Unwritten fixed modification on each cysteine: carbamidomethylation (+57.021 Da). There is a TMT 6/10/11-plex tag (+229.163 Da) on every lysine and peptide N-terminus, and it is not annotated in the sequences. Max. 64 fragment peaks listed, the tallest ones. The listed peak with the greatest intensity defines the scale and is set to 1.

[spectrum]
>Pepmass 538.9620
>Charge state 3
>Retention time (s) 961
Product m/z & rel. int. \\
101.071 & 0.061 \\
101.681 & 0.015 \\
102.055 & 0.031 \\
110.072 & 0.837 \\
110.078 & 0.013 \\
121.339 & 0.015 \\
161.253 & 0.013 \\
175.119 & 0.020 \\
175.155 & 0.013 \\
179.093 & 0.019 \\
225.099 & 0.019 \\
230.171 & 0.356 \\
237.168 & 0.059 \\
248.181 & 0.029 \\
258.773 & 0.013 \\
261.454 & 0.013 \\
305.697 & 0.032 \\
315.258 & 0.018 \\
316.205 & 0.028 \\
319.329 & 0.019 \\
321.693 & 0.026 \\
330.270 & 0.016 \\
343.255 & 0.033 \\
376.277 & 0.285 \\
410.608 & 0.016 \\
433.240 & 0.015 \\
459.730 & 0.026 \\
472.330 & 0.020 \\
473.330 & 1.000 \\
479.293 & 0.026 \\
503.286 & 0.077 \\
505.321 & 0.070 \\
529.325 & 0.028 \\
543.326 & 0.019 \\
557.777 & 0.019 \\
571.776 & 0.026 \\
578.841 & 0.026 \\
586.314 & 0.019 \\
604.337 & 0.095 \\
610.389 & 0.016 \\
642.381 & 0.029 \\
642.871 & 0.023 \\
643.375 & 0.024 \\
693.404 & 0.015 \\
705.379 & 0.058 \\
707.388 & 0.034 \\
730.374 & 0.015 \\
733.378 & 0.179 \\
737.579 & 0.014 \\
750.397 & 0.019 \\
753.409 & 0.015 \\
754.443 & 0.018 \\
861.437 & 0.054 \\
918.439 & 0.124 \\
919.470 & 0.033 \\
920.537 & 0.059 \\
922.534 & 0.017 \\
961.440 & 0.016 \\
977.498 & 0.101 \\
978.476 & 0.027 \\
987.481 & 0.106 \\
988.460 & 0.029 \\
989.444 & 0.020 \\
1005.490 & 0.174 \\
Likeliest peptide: LCTEQGSHPK
How sure: 99%
Alternative assignments: nothing close
Modifications: only the fixed ones
Formula: C63[13C]8H117N17[15N]2O21S
Mass error: +2.5 ppm
Bond coverage: 8 of 9
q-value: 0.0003
Protein match: Myosin-11 (MYH11, P35749)
Position in protein: 553-562
Species: Homo sapiens
Precursor neutral mass: 1613.864 Da
Order not shown by the fragments: G6-S7
Fragment matches:
* 101.071 = imm. Q
* 102.055 = imm. E
* 110.072 = imm. H
* 225.099 = internal SH
* 230.171 = cleaved tag
* 237.168 = y2++
* 305.697 = y3++
* 315.258 = a1
* 343.255 = b1
* 376.277 = y1
* 433.240 = y6-NH3++
* 473.330 = y2
* 503.286 = b2
* 571.776 = b8++
* 604.337 = b3
* 610.389 = y3
* 705.379 = a4
* 733.378 = b4
* 754.443 = y5
* 861.437 = b5
* 977.498 = a7
* 987.481 = b7-H2O
* 988.460 = b7-NH3
* 1005.490 = b7

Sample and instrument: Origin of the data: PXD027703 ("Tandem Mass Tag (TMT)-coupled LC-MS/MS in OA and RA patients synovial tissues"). Taxonomy: Homo sapiens. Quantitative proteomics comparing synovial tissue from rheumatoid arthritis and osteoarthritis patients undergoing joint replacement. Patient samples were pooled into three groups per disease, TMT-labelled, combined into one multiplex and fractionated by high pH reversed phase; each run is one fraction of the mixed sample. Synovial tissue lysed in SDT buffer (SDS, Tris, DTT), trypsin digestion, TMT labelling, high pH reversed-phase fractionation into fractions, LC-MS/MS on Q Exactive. Sample details: run type: fraction series; material: synovial tissue; mixed groups: rheumatoid arthritis pools and osteoarthritis pools; extract: high pH reversed-phase peptide fraction. The sample was digested using trypsin. Note that the data were acquired on Q Exactive with HCD fragmentation.